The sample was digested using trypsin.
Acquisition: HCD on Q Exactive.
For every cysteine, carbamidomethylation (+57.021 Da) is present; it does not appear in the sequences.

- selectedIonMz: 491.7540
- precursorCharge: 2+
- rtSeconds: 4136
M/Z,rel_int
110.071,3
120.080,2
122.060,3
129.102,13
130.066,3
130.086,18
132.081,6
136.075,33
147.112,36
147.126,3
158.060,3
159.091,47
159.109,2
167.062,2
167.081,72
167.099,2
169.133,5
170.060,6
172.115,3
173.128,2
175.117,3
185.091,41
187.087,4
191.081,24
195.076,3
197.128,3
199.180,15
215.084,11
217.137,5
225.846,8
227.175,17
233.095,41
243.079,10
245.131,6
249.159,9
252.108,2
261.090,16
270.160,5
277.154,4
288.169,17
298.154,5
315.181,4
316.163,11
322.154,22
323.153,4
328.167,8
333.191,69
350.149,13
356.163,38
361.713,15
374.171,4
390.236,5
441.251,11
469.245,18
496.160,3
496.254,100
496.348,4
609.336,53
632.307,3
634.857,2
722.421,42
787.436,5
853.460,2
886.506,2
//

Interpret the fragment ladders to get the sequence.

Precursor at m/z 491.7540 and 2+, hence neutral mass 981.493 Da.

Beginning at water plus a proton (19.018), read the y ions from the C-terminus:
y1 147.112: +128.094 = K
y2 333.191: +186.079 = W
y3 496.254: +163.063 = Y
y4 609.336: +113.082 = L/I
y5 722.421: +113.085 = L/I
y6 853.460: +131.039 = M
Final y -> MH+: 129.04 = E

b series, N-terminal residue first, counted from a proton (1.007):
b2 261.090: +260.083 = perhaps E + M (order unknown)
b3 374.171: +113.081 = L/I

Result: EMLLYWK, 981.499 Da (calculated). Telling L from I takes more than these masses.

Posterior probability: 99%
Matched peaks: 147.112 [y1] | 333.191 [y2] | 496.254 [y3] | 609.336 [y4] | 722.421 [y5] | 361.713 [y5²⁺] | 853.460 [y6] | 261.090 [b2] | 374.171 [b3] | 129.102 [y1-H2O] | 130.086 [y1-NH3] | 315.181 [y2-H2O] | 316.163 [y2-NH3] | 243.079 [b2-H2O] | 356.163 [b3-H2O] | 469.245 [b4-H2O] | 632.307 [b5-H2O] | 233.095 [a2] | 199.180 [internal LL-CO] | 217.137 [internal ML-CO] | 227.175 [internal LL] | 245.131 [internal ML] | 249.159 [internal LY-CO] | 277.154 [internal LY] | 322.154 [internal YW-CO] | 350.149 [internal YW] | 390.236 [internal LLY] | 136.075 [Y immonium] | 159.091 [W immonium]